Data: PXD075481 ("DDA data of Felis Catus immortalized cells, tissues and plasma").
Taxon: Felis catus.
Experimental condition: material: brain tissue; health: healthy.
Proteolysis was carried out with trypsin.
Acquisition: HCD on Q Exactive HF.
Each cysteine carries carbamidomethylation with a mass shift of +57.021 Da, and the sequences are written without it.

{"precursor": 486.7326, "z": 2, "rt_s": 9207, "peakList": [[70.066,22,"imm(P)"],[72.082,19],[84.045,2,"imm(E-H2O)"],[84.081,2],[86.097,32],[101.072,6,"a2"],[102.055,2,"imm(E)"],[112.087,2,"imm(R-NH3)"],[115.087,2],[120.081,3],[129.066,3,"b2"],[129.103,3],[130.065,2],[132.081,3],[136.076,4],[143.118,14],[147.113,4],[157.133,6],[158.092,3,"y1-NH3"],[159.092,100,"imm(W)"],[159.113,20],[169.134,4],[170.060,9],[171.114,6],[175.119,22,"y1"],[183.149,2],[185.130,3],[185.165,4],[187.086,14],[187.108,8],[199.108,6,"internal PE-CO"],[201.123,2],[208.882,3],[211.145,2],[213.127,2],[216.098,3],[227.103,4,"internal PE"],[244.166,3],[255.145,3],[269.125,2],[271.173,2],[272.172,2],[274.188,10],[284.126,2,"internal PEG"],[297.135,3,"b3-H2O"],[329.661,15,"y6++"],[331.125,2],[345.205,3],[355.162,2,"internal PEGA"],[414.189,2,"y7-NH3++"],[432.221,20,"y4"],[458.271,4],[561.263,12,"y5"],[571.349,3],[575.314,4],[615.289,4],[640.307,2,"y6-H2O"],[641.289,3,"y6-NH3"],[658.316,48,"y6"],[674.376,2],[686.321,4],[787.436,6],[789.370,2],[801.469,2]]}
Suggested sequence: GAWPEGAER
Confidence in the match: 99%
Mods: none; Chemical formula: C42H61N13O14; Error: +4.7 ppm; Share of listed intensity explained: 54%; Cleavages seen: 5 of 8; Protein: Microtubule associated protein 1A (MAP1A, A0ABI7Z5R3); Residues whose order the peaks leave open: G1-A2, G6-E8